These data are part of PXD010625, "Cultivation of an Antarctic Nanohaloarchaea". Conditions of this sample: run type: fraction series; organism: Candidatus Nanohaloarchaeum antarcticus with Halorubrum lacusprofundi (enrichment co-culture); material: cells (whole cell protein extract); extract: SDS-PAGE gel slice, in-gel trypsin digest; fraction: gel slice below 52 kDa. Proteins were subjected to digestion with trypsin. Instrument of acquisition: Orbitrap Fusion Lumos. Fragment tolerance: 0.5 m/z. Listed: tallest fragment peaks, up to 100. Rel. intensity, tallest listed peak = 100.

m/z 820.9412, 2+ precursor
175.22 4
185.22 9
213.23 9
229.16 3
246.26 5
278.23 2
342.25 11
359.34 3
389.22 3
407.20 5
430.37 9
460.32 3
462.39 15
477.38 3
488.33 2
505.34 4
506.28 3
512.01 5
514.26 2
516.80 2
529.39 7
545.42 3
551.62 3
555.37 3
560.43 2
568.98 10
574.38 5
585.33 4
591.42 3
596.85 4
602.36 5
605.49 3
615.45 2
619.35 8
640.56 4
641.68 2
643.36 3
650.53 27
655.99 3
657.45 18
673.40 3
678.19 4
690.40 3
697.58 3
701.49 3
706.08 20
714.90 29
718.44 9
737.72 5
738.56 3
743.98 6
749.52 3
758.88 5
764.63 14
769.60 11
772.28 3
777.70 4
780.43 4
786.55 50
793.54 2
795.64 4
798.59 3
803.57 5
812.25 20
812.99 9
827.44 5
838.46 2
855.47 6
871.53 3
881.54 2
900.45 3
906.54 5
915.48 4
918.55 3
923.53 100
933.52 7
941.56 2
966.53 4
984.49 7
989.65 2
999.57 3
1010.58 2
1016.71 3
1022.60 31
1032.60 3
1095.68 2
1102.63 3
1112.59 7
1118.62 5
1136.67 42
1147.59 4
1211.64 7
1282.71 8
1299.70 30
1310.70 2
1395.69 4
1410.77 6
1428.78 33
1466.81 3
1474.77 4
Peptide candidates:
#1 LVEYNVHEQVAIAR | 0.99
Mods: none
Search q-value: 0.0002
Matched peaks:
- y1, 175.22
- y2, 246.26
- y3, 359.34
- y4, 430.37
- y5, 529.39
- y6, 657.45
- y7, 786.55
- y8, 923.53
- y8(2+), 462.39
- y9, 1022.60
- y10, 1136.67
- y10(2+), 568.98
- y11, 1299.70
- y11(2+), 650.53
- y12, 1428.78
- y12(2+), 714.90
- y13(2+), 764.63
- b2, 213.23
- b3, 342.25
- b4, 505.34
- b5, 619.35
- b6, 718.44
- b7, 855.47
- b8, 984.49
- b9, 1112.59
- b10, 1211.64
- b11, 1282.71
- b12, 1395.69
- b13, 1466.81
- y2-17, 229.16
- y8-17, 906.54
- y10-18, 1118.62
- y12-18, 1410.77
- y12-18(2+), 706.08
- b5-17, 602.36
- b6-17, 701.49
- b7-17, 838.46
- b8-18, 966.53
- a2, 185.22
- a4, 477.38
- a5, 591.42
- a6, 690.40
- prec-18(2+), 812.25